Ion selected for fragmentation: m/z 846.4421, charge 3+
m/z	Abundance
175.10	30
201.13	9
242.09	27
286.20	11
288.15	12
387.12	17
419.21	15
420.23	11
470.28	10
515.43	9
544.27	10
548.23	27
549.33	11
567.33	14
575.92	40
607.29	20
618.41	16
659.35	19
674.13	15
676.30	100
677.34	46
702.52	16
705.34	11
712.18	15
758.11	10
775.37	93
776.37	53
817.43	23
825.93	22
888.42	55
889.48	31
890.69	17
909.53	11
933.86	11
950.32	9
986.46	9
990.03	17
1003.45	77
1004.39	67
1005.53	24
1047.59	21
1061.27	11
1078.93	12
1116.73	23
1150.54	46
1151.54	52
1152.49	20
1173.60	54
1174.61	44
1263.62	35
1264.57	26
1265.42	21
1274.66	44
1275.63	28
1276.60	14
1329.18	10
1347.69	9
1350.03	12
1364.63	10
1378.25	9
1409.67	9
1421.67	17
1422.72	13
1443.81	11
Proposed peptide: LQVEHPITECITGLDLVQEMIR
Est. probability: 99%
PTMs: none
Elemental formula: C110H185N29O35S2
Calculated monoisotopic mass: 2536.3029 Da
Precursor error: +0.6 ppm
Explained intensity: 68%
Cleavages seen: 17 of 21
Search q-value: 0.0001
Source protein: Propionyl-CoA carboxylase alpha chain, mitochondrial (pcca.L, A0A1L8HH71)
Location: 350-371
Protein's organism: Xenopus laevis
Order not fixed by the main ion series: L1-Q2, V3-E4, P6-I7, T8-E9
Annotated peaks:
y1 175.10
b2 242.09
y2 288.15
y3 419.21
b4 470.28
y4 548.23
y4 iso1 549.33
b10²⁺ 575.92
b5 607.29
y5-NH3 659.35
y5 676.30
y5 iso1 677.34
b13-H2O²⁺ 702.52
y6 775.37
y6 iso1 776.37
b7 817.43
y7 888.42
y7 iso1 889.48
y8-NH3 or b18-H2O²⁺ 986.46
y8 1003.45
b9 1047.59
y9 or b20-H2O²⁺ 1116.73
b10 1150.54
y10 1173.60
y10 iso1 1174.61
b11 1263.62
b11 iso1 1264.57
y11 1274.66
y11 iso1 1275.63
b12 1364.63
b13 1421.67
b13 iso1 1422.72

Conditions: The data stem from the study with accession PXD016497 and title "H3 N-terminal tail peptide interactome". The sample was taken from Xenopus laevis. The sample: material: egg extract; extract: biotinylated H3.3 N-terminal tail peptide pull-down, streptavidin beads. The protein sample was treated with trypsin for digestion. The instrument was Orbitrap Fusion, and the fragmentation method was HCD. The fragment scans are low resolution (about ±0.5 m/z).